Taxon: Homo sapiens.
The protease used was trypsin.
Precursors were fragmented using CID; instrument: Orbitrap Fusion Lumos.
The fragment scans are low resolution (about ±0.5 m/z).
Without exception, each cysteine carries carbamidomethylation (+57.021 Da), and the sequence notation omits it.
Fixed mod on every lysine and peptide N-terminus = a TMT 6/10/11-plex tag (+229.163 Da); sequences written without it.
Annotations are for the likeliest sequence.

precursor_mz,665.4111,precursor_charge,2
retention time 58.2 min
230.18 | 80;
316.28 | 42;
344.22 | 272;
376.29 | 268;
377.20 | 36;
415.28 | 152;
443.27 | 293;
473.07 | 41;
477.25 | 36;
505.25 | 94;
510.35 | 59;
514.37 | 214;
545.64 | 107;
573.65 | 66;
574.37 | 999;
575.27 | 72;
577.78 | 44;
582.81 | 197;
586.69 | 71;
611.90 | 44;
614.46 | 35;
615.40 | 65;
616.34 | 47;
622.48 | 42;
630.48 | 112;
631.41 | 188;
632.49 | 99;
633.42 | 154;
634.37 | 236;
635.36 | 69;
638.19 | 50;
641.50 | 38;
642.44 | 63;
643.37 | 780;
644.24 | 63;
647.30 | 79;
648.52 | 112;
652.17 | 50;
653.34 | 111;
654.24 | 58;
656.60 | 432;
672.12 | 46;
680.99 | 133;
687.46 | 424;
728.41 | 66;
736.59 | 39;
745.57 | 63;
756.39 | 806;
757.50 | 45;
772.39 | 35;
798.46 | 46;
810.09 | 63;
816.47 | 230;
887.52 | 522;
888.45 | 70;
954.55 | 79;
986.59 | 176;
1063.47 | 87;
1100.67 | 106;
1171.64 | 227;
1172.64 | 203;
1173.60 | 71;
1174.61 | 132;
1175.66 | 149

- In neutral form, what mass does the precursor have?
  Computed: 1328.808 Da. Method: (m/z − 1.00728) × 2.

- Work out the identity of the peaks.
  376.29 y1 +K | 477.25 y2 +T | 574.37 y3 +P | 687.46 y4 +L | 816.47 y5 +E | 887.52 y6 +A | 986.59 y7 +V | 344.22 b1 +N | 443.27 b2 +V | 514.37 b3 +A | 643.37 b4 +E | 756.39 b5 +L | 954.55 b7 +PT | 798.46 y5-H2O | 316.28 a1 | 415.28 a2 | 615.40 a4 | 728.41 a5 | 656.60 p-H2O^2 | 377.20 y1 13C | 575.27 y3 13C | 644.24 b4 13C | 757.50 b5 13C | 888.45 y6 13C

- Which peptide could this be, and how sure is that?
  - NVAELPTK (confidence 0.99)

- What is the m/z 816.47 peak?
  The m/z 816.47 peak is y5, meaning the last 5 residues (ELPTK), charge 1+.